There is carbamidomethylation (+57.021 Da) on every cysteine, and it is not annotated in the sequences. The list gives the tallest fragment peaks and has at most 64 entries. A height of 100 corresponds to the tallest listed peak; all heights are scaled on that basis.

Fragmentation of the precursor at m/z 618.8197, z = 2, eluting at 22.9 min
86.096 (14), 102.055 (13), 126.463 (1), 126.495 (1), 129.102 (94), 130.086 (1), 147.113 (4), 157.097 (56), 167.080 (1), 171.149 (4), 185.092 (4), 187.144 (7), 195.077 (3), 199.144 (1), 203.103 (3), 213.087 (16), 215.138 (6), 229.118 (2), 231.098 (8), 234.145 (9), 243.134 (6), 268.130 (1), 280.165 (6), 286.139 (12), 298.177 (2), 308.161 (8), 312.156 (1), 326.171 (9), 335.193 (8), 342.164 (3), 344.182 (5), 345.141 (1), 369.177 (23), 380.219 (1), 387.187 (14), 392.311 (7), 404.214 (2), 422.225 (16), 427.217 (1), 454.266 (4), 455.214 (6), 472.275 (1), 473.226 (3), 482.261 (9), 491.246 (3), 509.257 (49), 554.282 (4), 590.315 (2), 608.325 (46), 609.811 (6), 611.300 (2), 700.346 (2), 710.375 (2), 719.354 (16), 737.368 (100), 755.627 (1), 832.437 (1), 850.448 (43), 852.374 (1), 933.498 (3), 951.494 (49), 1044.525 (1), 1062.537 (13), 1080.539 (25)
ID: GVETIEVSSTSK
P(correct): 99%
PTMs: none
Monoisotopic mass: 1235.6245 Da
Precursor error: +0.3 ppm
Explained intensity: 91%
Bonds covered: 11 of 11
From protein: prephenate dehydratase (SMACR_12089, A0A8S8ZTI3)
Protein positions: 164-175
Protein's organism: Sordaria macrospora
Order not fixed by the main ion series: none
Matched peaks:
- 737.368: y7
- 129.102: a2
- 157.097: b2
- 509.257: y5
- 951.494: y9
- 608.325: y6
- 850.448: y8
- 1080.539: y10
- 369.177: b4-18
- 719.354: y7-18
- 213.087: int. ET-18
- 422.225: y4
- 387.187: b4
- 86.096: imm. L/I
- 1062.537: y10-18
- 102.055: imm. E
- 286.139: b3
- 482.261: b5-18
- 326.171: int. ETI-18
- 234.145: y2
- 335.193: y3
- 231.098: int. ET
- 187.144: int. TI-28
- 609.811: precursor-18^2+
- 215.138: int. TI
- 243.134: int. IE
- 344.182: int. ETI
- 147.113: y1
- 491.246: y5-18
- 203.103: int. ET-28
- 473.226: int. ETIE
- 590.315: y11^2+
- 611.300: b6-18
- 229.118: int. VE
- 404.214: y4-18
- 710.375: b7-18
- 130.086: y1-17
- 832.437: y8-18
- 268.130: b3-18

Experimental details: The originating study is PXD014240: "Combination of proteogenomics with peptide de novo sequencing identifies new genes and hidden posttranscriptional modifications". Origin (species): Sordaria macrospora. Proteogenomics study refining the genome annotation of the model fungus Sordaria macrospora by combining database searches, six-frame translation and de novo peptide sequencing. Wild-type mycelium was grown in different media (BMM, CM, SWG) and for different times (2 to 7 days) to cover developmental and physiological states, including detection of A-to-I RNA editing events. Experimental condition: strain: R19027 (wild type); genotype: wild type; genome: PRJNA391581; material: mycelium; time: 7 days; medium: BMM liquid medium; method: trypsin digestion, pH 8. Cleaved with trypsin.